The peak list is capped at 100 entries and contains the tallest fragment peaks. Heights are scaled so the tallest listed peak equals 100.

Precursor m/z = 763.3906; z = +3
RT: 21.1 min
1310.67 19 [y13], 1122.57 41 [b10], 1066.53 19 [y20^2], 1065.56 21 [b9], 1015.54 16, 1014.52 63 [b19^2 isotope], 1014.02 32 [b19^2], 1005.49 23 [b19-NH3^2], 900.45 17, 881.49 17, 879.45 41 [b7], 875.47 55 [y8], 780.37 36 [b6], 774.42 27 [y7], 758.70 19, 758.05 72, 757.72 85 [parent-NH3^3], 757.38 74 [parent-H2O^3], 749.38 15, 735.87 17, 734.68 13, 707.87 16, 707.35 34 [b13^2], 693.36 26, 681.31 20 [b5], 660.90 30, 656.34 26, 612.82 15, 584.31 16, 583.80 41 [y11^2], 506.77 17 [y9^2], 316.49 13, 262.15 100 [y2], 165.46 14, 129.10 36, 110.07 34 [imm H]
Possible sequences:
1. RYMTEVVVSGPGHTVQGLDSR, 0.99
Mods: none | Precursor mass error: +5.3 ppm | Explained intensity: 67% | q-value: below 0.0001 | Source protein: Single-stranded DNA-binding protein (C3Y92_14690, A0A4P6HNZ7) | Residues: 95-115 | Neutral mass: 2287.150 Da

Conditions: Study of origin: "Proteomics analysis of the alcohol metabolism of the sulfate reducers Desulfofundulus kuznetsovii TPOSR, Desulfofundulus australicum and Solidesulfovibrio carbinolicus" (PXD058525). Digested with trypsin. Acquisition: HCD on Orbitrap Exploris 480.